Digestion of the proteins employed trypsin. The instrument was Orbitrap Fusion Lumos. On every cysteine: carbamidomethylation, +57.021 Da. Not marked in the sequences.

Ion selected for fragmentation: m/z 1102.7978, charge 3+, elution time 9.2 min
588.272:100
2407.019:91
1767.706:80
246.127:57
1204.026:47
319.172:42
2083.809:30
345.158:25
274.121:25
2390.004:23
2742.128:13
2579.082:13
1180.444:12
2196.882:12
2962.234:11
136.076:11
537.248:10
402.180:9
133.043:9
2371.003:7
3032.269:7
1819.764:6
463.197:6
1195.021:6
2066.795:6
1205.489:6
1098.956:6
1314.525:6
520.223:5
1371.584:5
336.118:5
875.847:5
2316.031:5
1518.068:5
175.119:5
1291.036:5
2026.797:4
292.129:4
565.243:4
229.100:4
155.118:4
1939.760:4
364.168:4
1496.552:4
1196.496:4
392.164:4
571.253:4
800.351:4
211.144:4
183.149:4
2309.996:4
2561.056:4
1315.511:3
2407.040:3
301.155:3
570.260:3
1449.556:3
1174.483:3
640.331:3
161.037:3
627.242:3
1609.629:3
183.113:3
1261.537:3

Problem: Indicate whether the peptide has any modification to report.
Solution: None to report.

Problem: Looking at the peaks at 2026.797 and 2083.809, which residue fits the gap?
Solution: The residue matching the gap of 57.012 is glycine (G), residue mass 57.021.

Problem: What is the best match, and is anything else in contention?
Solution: CLAGYYGDPIIGSGDHCRPCPCPDGPDSGR (0.99)

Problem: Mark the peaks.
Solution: a1 133.043 | Y immonium 136.076 | y1 175.119 | int PI-CO 183.149 | int PI 211.144 | a2 246.127 | b2 274.121 | int AGY 292.129 | y3 319.172 | int YGD 336.118 | b3 345.158 | y8-NH3^2+ 392.164 | b4 402.180 | y10-H2O^2+ 520.223 | a5 537.248 | b5 565.243 | y6-H2O 570.260 | y6-NH3 571.253 | y6 588.272 | y8 800.351 | y15-NH3^2+ 875.847 | y20^2+ 1098.956 | y22-H2O^2+ 1195.021 | y22^2+ 1204.026 | y23^2+ 1261.537 | y12 1314.525 | y25^2+ 1371.584 | y15 1767.706 | y17 1939.760 | y18 2026.797 | y19-NH3 2066.795 | y19 2083.809 | y20 2196.882 | y21 2309.996 | y22-NH3 2390.004 | y22 2407.040 | y24-H2O 2561.056 | y24 2579.082 | y25 2742.128 | y27 2962.234

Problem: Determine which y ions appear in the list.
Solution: y1, y3, y6, y8, y12, y15, y17, y18, y19, y20, y21, y22, y23, y24, y25 and y27.

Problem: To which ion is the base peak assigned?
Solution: The peak at m/z 588.272 belongs to y6, i.e. the last 6 residues (GPDSGR), charge 1+.

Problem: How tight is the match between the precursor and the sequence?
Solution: m/z (calc) = 1102.7988; error = -0.9 ppm.

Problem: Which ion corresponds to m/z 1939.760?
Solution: You are looking at y17 at m/z 1939.760, which corresponds to the last 17 residues (GDHCRPCPCPDGPDSGR), charge 1+.